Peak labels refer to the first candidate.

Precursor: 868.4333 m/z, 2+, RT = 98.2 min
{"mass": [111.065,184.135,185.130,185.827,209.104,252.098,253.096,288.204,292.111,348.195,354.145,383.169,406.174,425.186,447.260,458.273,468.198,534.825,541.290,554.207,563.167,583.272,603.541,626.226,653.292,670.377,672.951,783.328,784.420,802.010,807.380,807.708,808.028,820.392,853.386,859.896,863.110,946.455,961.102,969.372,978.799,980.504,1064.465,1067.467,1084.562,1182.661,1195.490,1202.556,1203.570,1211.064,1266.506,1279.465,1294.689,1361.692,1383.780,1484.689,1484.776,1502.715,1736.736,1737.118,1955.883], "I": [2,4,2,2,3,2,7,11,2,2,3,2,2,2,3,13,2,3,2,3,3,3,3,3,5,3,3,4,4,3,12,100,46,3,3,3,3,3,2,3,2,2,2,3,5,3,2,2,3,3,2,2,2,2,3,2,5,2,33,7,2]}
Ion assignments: [(447.260, "y4"), (1182.661, "y11"), (253.096, "b2"), (354.145, "b3"), (425.186, "b4"), (653.292, "b6"), (1294.689, "y12-NH3")]
Candidate peptides: {"DHTAEVEAVTVHATQK": "highly likely, 90%"}
Mods: none
Elemental formula: C73H118N22O27
Calculated monoisotopic mass: 1734.8537 Da
Matched intensity: 7%
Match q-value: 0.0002
Observed mass: 1734.852 Da
Order not shown by the fragments: D1-H2, E7-H12, A13-K16

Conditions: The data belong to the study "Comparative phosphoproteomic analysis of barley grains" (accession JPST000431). The sample: organism: Hordeum vulgare; material: seed embryo; extract: phosphopeptide enrichment (HAMMOC). The peptides come from proteins digested with trypsin. Measurements were performed with TripleTOF 5600 as the instrument.